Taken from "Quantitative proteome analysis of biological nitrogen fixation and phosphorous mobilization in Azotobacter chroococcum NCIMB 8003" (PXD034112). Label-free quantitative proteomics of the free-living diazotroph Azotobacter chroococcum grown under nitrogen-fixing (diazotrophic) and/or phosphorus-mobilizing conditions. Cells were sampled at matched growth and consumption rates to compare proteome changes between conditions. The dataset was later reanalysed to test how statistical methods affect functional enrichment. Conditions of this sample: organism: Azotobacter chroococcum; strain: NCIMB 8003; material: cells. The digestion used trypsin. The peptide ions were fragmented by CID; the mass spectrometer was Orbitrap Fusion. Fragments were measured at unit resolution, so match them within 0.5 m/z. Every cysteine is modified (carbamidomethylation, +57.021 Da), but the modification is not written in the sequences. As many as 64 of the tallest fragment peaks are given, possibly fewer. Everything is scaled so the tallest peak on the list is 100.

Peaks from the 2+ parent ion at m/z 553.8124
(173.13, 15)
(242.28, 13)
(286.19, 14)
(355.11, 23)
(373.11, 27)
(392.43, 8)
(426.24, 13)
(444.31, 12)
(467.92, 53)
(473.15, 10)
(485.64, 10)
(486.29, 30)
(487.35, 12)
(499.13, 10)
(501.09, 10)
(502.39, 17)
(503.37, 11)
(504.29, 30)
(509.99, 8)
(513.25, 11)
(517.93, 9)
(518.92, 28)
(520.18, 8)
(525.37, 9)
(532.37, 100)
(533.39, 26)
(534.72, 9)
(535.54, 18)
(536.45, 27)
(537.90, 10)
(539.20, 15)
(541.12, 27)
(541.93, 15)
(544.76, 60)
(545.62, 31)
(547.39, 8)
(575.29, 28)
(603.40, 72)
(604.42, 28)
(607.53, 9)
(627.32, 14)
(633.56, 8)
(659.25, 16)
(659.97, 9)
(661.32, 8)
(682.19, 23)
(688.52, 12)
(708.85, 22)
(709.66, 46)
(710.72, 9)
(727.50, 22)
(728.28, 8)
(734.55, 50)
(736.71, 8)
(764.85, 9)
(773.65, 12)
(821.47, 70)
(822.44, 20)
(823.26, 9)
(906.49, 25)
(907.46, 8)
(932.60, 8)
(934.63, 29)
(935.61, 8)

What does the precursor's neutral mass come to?
1105.610 Da, obtained as 2 × (m/z − 1.00728).

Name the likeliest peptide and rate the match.
#1 TALSMAPLFR	99%

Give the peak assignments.
532.37 [y4+] | 603.40 [y5+] | 734.55 [y6+] | 821.47 [y7+] | 934.63 [y8+] | 467.92 [y8++] | 173.13 [b2+] | 286.19 [b3+] | 373.11 [b4+] | 504.29 [b5+] | 575.29 [b6+] | 932.60 [b9+] | 486.29 [b5-H2O+] | 547.39 [a6+] | 544.76 [precursor-H2O++] | 487.35 [b5-H2O+ 13C] | 533.39 [y4+ 13C] | 604.42 [y5+ 13C] | 822.44 [y7+ 13C] | 935.61 [y8+ 13C]

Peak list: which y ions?
y4, y5, y6, y7 and y8.